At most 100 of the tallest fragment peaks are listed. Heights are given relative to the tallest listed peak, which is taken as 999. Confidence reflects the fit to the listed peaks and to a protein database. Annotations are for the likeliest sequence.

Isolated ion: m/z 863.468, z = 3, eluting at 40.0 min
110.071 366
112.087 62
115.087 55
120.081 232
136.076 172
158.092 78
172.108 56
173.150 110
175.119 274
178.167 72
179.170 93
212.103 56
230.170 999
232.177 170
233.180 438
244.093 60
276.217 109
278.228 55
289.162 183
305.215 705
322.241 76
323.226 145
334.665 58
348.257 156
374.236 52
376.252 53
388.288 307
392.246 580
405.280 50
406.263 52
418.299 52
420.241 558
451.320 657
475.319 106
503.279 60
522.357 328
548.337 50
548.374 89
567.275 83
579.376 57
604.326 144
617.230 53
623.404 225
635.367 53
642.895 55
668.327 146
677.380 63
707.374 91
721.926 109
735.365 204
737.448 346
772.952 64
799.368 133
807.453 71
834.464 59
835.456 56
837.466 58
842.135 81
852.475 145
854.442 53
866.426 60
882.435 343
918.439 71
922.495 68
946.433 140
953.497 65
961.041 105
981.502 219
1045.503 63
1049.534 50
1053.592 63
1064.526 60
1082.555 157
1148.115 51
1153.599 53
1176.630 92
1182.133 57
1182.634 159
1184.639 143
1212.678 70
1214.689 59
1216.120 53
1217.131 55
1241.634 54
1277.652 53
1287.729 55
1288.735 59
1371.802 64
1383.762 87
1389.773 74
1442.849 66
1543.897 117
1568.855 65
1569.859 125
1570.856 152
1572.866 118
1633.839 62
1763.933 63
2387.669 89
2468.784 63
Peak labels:
451.320	y1 +K(tmtpro)
522.357	y2 +A
623.404	y3 +T
737.448	y4 +N
852.475	y5 +D
642.895	y6^2+ +K(tmtpro)
1371.802	y7 +S
1442.849	y8 +A
721.926	y8^2+
1543.897	y9 +T
961.041	y12^2+ +MFV
420.241	b1 +(tmtpro)-D
567.275	b2 +M(ox)
668.327	b3 +T
799.368	b4 +M
946.433	b5 +F
1045.503	b6 +V
834.464	y5-H2O
835.456	y5-NH3
503.279	b2-CH4SO
604.326	b3-CH4SO
735.365	b4-CH4SO
882.435	b5-CH4SO
981.502	b6-CH4SO
1082.555	b7-CH4SO
392.246	a1
918.439	a5
842.135	parent-CH4SO^3+
635.367	SK(tmtpro)D internal
120.081	Imm-F
305.215	cleaved tag
Best hit: (tmtpro)-DM(ox)TMFVTASK(tmtpro)DNTAK(tmtpro), probability 99%
Modifications: a TMTpro tag on the N-terminus, oxidation on M2, a TMTpro tag on K10 and a TMTpro tag on K15
Chemical formula: C93[13C]21H189N21[15N]6O35S2
Calculated monoisotopic mass: 2587.3807 Da
Cleavages seen: 14 of 14
Species: Homo sapiens
Measured neutral mass: 2587.382 Da
Residues the ladder does not order: none

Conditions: Organism(s): Homo sapiens. Experimental condition: strain: LNCaP; material: nuclear lysate. Digestion: trypsin. Peptides were fragmented with HCD and the spectra were recorded on Orbitrap Exploris 480.